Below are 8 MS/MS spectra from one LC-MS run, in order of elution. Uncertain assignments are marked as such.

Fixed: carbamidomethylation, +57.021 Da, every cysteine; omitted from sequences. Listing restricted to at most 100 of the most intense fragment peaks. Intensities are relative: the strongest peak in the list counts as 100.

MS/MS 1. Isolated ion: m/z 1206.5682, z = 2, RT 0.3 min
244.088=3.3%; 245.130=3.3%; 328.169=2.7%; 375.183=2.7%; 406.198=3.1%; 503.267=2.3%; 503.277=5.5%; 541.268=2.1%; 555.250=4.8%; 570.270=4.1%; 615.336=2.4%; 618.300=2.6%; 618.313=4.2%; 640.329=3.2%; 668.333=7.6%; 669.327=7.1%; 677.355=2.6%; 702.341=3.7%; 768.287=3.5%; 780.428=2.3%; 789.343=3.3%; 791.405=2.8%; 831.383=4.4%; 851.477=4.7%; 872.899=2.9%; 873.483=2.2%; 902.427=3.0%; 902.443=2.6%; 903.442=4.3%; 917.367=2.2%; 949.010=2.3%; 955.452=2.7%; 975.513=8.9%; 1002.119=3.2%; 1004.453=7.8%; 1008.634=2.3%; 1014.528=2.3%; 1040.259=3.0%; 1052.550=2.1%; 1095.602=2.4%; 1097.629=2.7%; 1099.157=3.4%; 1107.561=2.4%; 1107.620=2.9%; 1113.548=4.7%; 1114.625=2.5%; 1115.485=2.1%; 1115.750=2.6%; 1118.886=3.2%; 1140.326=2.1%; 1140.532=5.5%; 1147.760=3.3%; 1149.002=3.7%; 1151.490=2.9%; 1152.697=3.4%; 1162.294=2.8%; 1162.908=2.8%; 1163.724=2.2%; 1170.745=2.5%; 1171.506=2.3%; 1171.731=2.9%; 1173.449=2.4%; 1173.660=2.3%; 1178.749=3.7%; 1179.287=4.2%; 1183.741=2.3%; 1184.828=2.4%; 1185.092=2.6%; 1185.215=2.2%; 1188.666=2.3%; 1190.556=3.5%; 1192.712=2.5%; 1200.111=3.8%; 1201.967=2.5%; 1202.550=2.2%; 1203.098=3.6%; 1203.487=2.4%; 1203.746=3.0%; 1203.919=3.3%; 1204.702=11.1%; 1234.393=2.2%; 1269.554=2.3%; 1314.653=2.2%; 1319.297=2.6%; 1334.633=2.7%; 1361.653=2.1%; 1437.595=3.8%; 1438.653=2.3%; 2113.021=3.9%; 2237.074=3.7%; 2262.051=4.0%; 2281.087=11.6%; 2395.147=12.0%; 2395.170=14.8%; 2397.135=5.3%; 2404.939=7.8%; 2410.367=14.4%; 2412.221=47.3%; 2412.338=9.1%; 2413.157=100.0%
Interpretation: IYEYVYAQEDYPFIDKLEN [very likely]
Modified residues: none
Monoisotopic mass: 2411.1209 Da
Intensity explained: 12%
Bond coverage: 9 of 18
Source protein: Pyruvate dehydrogenase E1 component subunit alpha (pdhA, A0A3M7LD74)
Explained peaks:
  244.09 y2-18
  375.18 y3
  406.20 b3
  503.28 y4
  618.30 y10-18(2+)
  618.31 y5
  640.33 a5
  668.33 b5
  831.38 b6
  872.90 y14(2+)
  902.43 b7
  975.51 y8
  1140.53 b18(2+)
  1437.60 b11
  2262.05 b18-18

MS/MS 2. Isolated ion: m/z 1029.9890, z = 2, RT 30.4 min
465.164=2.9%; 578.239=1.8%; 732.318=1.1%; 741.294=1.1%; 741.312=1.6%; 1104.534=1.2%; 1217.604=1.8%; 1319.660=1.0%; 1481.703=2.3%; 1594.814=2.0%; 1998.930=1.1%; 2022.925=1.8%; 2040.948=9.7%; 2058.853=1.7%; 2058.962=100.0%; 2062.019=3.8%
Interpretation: EGYDIYTATNGNEGIDKAK [toss-up]
Explained peaks:
  465.16 b4
  578.24 b5
  741.31 b6
  1217.60 y12
  1481.70 y14
  1594.81 y15
  2058.96 p

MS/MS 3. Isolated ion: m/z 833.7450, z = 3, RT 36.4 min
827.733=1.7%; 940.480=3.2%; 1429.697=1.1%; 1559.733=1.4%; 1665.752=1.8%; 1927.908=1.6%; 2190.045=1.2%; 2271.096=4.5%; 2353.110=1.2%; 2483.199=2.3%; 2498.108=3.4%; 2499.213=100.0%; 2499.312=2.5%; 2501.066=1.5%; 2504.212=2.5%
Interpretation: EVTLEDRLDKACEPGVDYVYK [very likely]
Modified residues: only the fixed ones
Monoisotopic mass: 2498.1999 Da
Intensity explained: 88%
Bond coverage: 5 of 20
Source protein: Complement C3 (C3, Q2UVX4)
Explained peaks:
  827.73 p-18(3+)
  940.48 y8
  1559.73 b13
  1927.91 b17
  2190.05 b19
  2271.10 y19
  2353.11 b20
  2499.21 p

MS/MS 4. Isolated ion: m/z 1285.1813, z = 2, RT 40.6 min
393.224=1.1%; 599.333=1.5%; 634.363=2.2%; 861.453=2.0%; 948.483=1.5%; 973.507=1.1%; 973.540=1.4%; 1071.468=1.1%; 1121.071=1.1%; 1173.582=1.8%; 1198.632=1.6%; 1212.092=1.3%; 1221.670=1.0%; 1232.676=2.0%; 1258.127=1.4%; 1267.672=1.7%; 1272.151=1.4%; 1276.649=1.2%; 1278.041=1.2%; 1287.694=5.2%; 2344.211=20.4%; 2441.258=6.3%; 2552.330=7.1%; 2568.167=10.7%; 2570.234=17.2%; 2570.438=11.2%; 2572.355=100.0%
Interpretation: KPPFEPYIEKTELHPEGAIFAR [toss-up]
Explained peaks:
  393.22 y3
  634.36 y6
  1276.65 p-17(2+)
  2344.21 y20
  2441.26 y21

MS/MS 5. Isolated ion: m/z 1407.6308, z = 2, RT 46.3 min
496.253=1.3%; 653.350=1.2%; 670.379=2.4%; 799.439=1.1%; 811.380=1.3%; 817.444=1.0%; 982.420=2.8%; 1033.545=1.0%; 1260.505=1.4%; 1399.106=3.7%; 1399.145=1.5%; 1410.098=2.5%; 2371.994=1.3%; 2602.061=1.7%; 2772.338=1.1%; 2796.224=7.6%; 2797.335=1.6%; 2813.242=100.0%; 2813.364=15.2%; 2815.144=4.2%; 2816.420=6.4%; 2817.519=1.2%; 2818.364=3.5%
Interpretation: LVTENIFSQEYTEDYGDNAESYAR [very likely]
Modified residues: none
Monoisotopic mass: 2813.2304 Da
Intensity explained: 11%
Bond coverage: 7 of 23
Explained peaks:
  496.25 y4
  653.35 b6-17
  670.38 b6
  799.44 b7-18
  817.44 b7
  982.42 y9
  1260.51 y11
  1399.11 p-17(2+)
  2371.99 y20
  2602.06 y22

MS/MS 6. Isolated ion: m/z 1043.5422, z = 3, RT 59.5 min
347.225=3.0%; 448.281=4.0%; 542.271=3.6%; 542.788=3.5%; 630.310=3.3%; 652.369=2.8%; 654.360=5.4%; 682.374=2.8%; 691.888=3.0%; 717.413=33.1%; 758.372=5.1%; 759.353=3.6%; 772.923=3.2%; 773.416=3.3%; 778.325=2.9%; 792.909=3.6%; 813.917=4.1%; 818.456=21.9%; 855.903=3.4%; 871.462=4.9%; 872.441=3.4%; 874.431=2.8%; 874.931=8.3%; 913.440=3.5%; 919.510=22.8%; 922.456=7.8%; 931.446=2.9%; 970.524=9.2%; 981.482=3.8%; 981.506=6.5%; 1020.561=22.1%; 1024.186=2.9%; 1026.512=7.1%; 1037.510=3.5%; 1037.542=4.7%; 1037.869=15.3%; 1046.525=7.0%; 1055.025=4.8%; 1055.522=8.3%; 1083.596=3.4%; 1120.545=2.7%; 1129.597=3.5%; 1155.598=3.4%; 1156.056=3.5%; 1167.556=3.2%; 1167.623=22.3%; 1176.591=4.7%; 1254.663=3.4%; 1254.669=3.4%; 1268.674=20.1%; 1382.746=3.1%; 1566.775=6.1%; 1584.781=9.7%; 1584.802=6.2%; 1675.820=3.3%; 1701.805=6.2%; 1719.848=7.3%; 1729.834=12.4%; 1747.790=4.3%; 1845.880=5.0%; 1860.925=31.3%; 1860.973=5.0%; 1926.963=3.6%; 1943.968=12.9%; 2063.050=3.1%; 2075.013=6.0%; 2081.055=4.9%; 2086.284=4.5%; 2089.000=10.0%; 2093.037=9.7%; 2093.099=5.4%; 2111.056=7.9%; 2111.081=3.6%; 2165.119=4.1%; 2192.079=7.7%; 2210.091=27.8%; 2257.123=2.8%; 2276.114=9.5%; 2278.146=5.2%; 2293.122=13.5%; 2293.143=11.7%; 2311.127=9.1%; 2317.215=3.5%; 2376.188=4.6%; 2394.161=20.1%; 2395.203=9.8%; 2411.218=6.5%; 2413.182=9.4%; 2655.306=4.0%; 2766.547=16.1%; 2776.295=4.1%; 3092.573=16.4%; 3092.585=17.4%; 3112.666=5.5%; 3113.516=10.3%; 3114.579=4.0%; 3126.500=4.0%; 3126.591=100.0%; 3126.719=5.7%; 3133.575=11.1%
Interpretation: SKLDDAQIVNAVENSYLTFTTTPTATSLK [near certain]
Modified residues: none
Monoisotopic mass: 3127.5925 Da
Intensity explained: 48%
Bond coverage: 17 of 28
Source protein: DUF2007 domain-containing protein (D1631_10635, A0A3M7LET1)
Explained peaks:
  347.23 y3
  448.28 y4
  542.79 b10(2+)
  630.31 b6
  682.37 y13-18(2+)
  717.41 y7
  758.37 b7
  772.92 y14(2+)
  792.91 b15(2+)
  818.46 y8
  871.46 b8
  874.43 b16(2+)
  919.51 y9
  922.46 b17-17(2+)
  970.52 b9
  981.51 b18(2+)
  1020.56 y10
  1037.54 p-18(3+)
  1037.87 p-17(3+)
  1046.53 b19-17(2+)
  1055.03 b19(2+)
  1055.52 b19(2+) 13C
  1129.60 y21(2+)
  1155.60 b11
  1156.06 b21(2+)
  1167.62 y11
  1254.67 b12
  1268.67 y12
  1566.78 b15-18
  1584.78 b15
  1729.83 b16-18
  1860.93 b17
  1943.97 b18-18
  2192.08 b20-18
  2210.09 b20
  2293.14 b21-18
  2311.13 b21
  2394.16 b22-18
  2395.20 b22-17

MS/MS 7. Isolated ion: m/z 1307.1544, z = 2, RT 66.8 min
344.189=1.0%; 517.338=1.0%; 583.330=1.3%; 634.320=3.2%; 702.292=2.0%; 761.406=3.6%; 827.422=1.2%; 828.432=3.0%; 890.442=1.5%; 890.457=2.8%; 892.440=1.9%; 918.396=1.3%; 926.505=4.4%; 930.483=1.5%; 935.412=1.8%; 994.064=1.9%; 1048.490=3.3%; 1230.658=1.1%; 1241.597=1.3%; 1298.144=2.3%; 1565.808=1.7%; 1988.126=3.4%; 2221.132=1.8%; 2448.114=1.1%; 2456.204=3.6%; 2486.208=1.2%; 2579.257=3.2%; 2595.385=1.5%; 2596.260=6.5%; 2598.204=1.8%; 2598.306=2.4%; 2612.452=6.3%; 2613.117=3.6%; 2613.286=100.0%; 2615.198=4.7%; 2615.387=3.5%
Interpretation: SAFSLQGDELSTFNLLEEDGTIVK [very likely]
Modified residues: none
Monoisotopic mass: 2612.2857 Da
Intensity explained: 65%
Bond coverage: 8 of 23
Explained peaks:
  517.34 y5
  634.32 b6
  761.41 y7
  890.44 y8
  935.41 b9
  1048.49 b10
  1230.66 y11
  1298.14 p-18(2+)
  1565.81 y14
  2221.13 y20
  2613.29 p

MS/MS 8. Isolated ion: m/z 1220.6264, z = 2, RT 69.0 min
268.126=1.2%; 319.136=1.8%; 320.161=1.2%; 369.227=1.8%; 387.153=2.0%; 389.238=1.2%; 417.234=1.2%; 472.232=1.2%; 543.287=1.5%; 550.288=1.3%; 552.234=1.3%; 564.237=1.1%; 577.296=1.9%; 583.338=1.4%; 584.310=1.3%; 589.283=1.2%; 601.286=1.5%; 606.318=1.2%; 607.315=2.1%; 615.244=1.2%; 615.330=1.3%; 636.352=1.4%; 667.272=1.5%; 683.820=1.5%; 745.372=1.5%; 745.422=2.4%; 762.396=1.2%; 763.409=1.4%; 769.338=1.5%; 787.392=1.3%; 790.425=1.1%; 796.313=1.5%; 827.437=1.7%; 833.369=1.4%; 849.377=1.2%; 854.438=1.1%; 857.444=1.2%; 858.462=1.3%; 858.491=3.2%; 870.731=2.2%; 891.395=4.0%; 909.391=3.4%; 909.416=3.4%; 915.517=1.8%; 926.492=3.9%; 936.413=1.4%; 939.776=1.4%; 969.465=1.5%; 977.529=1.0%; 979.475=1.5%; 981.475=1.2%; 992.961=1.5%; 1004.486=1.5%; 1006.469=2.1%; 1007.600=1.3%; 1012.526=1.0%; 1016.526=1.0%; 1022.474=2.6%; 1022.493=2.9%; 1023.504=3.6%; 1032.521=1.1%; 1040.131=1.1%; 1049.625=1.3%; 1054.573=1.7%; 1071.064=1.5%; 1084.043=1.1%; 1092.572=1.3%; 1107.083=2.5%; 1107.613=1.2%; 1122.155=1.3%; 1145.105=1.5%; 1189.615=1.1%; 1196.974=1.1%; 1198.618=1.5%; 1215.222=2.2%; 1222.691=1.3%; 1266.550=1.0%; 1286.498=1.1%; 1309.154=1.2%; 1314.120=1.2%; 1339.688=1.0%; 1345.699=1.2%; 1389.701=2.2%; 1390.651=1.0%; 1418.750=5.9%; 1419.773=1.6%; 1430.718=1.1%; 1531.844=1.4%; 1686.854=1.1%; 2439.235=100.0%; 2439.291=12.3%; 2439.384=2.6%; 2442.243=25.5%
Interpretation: EMGVYSEILPFNTTIQDILEK [very likely]
Modified residues: none
Monoisotopic mass: 2439.2243 Da
Intensity explained: 12%
Bond coverage: 8 of 20
Source protein: GMP synthase [glutamine-hydrolyzing] (guaA, A0A3M7LCH9)
Explained peaks:
  389.24 y3
  667.27 b6
  745.42 y6
  796.31 b7
  858.49 y7
  891.40 b8-18
  909.39 b8
  1004.49 b9-18
  1012.53 y17(2+)
  1022.49 b9
  1023.50 b9 13C
  1418.75 y12
  1531.84 y13

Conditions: Species of origin: Chryseobacterium nematophagum. Digestion was done with trypsin. The instrument in this experiment was timsTOF HT.